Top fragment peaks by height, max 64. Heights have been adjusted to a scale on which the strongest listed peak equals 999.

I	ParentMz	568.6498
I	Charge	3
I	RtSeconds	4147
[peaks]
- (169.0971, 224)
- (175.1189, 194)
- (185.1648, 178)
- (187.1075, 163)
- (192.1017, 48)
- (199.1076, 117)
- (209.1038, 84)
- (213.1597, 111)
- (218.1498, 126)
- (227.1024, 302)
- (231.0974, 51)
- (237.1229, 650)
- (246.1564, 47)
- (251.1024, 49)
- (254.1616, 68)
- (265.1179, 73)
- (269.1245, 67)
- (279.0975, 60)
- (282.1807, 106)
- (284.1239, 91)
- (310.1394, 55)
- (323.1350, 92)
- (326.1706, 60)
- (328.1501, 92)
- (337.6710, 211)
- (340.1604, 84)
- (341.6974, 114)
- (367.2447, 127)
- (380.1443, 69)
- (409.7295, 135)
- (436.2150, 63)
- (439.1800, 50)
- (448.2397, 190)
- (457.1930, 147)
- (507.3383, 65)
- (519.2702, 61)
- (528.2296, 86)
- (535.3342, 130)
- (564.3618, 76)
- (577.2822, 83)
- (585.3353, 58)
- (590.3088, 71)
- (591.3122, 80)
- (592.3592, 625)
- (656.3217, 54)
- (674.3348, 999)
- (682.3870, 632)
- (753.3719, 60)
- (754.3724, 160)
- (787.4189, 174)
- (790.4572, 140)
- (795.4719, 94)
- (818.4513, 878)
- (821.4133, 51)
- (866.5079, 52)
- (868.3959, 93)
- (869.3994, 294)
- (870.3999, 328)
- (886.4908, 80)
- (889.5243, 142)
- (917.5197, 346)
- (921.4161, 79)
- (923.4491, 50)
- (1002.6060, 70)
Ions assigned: 169.0971 = internal PA | 175.1189 = b3-H2O++ | 185.1648 = internal VL-CO | 199.1076 = internal PE-CO | 213.1597 = internal VL | 218.1498 = y2 | 227.1024 = internal PE | 231.0974 = internal ET | 254.1616 = b2 | 282.1807 = internal LPA | 284.1239 = internal GPE | 310.1394 = internal PET-H2O | 326.1706 = internal PEV | 328.1501 = internal PET | 337.6710 = y6++ | 367.2447 = b3 | 409.7295 = b8++ | 448.2397 = y4 | 457.1930 = internal PETE | 507.3383 = a5 | 528.2296 = internal PETEA | 535.3342 = b5 | 564.3618 = a6 | 577.2822 = y5 | 592.3592 = b6 | 656.3217 = y6-H2O | 674.3348 = y6 | 787.4189 = y7 | 790.4572 = a8 | 818.4513 = b8 | 886.4908 = y8 | 889.5243 = a9 | 917.5197 = b9
Leading candidate: RPLPAGPEVLPETEAK, secure, 99%
Calculated monoisotopic mass: 1702.9254 Da | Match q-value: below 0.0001 | Protein: DUF4177 domain-containing protein (SPO2848, Q5LPK0) | Residues: 91-106 | Precursor neutral mass: 1702.928 Da

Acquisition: The study covers Alteromonas macleodii and Ruegeria pomeroyi DSS-3. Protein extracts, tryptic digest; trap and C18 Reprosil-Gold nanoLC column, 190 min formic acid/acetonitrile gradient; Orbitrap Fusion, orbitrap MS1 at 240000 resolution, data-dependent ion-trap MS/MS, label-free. Sample details: strain: DSS-3; material: cells; medium: acetate. Digestion: trypsin. Run on Orbitrap Fusion.